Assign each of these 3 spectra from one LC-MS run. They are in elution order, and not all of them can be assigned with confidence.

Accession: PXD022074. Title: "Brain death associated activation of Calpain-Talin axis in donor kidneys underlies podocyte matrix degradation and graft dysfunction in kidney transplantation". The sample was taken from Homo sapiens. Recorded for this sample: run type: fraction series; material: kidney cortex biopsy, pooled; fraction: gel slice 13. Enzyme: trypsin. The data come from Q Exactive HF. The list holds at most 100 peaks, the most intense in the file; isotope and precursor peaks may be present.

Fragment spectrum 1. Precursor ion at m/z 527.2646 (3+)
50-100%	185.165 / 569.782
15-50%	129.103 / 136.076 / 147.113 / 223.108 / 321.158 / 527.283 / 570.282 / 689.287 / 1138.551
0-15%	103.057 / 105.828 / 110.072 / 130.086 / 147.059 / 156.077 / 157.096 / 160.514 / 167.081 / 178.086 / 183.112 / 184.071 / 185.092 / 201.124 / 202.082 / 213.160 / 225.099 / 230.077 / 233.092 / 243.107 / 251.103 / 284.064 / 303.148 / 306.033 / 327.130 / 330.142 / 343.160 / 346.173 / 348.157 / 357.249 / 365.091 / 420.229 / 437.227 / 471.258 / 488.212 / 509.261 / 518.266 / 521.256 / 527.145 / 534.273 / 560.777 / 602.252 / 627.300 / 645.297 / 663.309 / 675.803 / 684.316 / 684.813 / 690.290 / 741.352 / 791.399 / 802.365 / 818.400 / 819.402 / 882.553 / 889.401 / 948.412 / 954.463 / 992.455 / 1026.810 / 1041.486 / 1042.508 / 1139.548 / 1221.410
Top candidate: no reliable match

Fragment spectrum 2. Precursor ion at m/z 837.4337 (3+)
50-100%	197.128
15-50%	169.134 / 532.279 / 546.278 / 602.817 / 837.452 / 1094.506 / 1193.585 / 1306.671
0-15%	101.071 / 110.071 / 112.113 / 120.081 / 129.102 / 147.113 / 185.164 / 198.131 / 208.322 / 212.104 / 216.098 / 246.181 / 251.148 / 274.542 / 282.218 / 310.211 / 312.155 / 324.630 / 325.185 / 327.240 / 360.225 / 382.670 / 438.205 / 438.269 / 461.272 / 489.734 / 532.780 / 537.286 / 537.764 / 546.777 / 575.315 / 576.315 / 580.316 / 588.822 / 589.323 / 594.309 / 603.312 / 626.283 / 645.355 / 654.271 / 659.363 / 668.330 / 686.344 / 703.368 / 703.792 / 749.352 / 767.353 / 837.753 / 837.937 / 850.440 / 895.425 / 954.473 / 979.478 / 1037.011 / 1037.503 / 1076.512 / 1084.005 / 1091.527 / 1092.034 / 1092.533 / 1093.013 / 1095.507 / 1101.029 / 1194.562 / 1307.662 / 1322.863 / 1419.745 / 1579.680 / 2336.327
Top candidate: (+26)-LGIQTDDKGHIIVDEFQNTNVK - 0.90
Calculated mass: 2509.2813 Da; Matched intensity: 69%; Bond coverage: 16 of 21; Protein match: Glutathione reductase, mitochondrial (GSR, P00390); Residues whose order the peaks leave open: L1-G2, T5-G9
Identified fragments: 197.128 -> b2; 169.134 -> a2; 1193.585 -> y10; 546.278 -> b10^2+; 1094.506 -> y9; 602.817 -> b11^2+; 1306.671 -> y11; 310.211 -> b3; 979.478 -> y8; 1092.533 -> y19-17^2+; 438.269 -> b4; 546.777 -> b10^2+ isotope; 575.315 -> y5; 101.071 -> immonium Q; 850.440 -> y7; 1037.011 -> y18^2+; 129.102 -> y1-18; 461.272 -> y4; 1095.507 -> y9 isotope; 659.363 -> b12^2+; 147.113 -> y1; 1419.745 -> y12; 110.071 -> immonium H; 198.131 -> b2 isotope; 537.764 -> b10-17^2+; 246.181 -> y2; 282.218 -> a3; 1101.029 -> y19^2+; 954.473 -> b9; 1076.512 -> y9-18; 703.368 -> y6; 594.309 -> b11-17^2+; 360.225 -> y3; 686.344 -> y6-17; 576.315 -> y5 isotope; 251.148 -> internal-HI; 120.081 -> immonium F; 216.098 -> internal-NT; 112.113 -> a1

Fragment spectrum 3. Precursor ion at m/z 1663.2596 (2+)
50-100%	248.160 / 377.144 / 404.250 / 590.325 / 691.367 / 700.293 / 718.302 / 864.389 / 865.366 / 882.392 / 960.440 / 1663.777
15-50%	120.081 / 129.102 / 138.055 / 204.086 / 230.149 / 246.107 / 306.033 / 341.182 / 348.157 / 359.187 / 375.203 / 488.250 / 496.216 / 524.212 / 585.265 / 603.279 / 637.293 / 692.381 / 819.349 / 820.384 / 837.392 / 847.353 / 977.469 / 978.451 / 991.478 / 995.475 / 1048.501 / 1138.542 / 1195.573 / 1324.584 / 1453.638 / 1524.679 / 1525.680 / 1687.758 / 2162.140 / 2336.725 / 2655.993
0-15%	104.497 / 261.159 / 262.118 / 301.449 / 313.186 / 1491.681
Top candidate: SGTIFDNFLITNDEAYAEEFGNE(cam)TWGVTK - 0.60 or SGTIFDNFLITNDEAYAE(cam)EFGNETWGVTK - 0.05 or SGTIFDNFLITNDEAYAEE(cam)FGNETWGVTK - 0.05 or something else - 0.30
Identified fragments (best match): 404.250 -> y4; 718.302 -> b7-17; 590.325 -> y5; 865.366 -> b8-17; 691.367 -> y6; 377.144 -> internal-FDN; 882.392 -> b8; 248.160 -> y2; 864.389 -> b8-18; 341.182 -> b4-18; 991.478 -> y8; 995.475 -> b9; 1048.501 -> y9; 1524.679 -> y13; 1687.758 -> y14; 230.149 -> y2-18; 603.279 -> b6-18; 246.107 -> b3; 375.203 -> internal-NFL; 1195.573 -> y10; 120.081 -> immonium F; 1525.680 -> y13 isotope; 978.451 -> b9-17; 129.102 -> y1-18; 524.212 -> internal-FDNF; 977.469 -> b9-18; 1324.584 -> y11; 488.250 -> b5-18; 1453.638 -> y12; 359.187 -> b4; 261.159 -> internal-IF; 262.118 -> internal-NF